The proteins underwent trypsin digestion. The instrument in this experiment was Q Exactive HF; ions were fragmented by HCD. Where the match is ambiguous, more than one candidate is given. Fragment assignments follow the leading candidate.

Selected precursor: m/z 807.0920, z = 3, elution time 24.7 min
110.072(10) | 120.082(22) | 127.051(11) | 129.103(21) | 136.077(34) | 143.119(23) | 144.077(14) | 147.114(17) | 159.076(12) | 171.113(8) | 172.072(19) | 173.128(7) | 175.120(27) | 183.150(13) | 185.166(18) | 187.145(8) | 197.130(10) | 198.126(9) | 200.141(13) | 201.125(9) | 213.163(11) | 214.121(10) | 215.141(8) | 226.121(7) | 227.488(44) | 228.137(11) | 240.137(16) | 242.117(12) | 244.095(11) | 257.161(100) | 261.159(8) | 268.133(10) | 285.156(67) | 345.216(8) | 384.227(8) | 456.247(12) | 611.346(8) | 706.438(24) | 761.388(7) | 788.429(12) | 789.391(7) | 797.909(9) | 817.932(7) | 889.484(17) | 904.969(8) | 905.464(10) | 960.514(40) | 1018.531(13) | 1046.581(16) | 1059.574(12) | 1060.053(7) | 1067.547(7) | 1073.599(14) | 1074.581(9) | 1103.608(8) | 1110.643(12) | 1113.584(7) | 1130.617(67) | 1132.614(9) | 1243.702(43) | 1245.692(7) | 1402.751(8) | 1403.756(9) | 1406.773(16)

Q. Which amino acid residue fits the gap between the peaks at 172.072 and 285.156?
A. Peak-to-peak difference 113.084; matches leucine or isoleucine (L/I), residue mass 113.084.

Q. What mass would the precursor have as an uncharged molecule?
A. 2418.254 Da = 3 × (m/z − 1.00728).

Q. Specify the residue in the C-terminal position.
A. That is arginine (R).

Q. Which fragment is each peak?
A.
ion	m/z
immonium Y	136.077
internal LG-CO	143.119
a1	144.077
internal LG	171.113
b1	172.072
internal LS-CO	173.128
y1	175.120
internal LV-CO	185.166
y3-NH3^2+	200.141
internal LS	201.125
internal LV	213.163
internal VN	214.121
internal NL	228.137
internal NE	244.095
a2	257.161
b2-NH3	268.133
b2	285.156
b3	384.227
b5	611.346
y6	788.429
y14^2+	817.932
y7	889.484
y16^2+	904.969
y16^2+ iso1	905.464
y8	960.514
y18^2+	1018.531
y9	1073.599
y10-NH3	1113.584
y10	1130.617
y11	1243.702
y12	1406.773

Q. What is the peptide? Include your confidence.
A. (+57.02)-NLVNLSSNNYLGLATNEELKR (85%)

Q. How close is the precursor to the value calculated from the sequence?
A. m/z calculated: 807.0907. Resulting error: +1.6 ppm.

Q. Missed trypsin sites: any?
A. 1, on the C-terminal side of K20.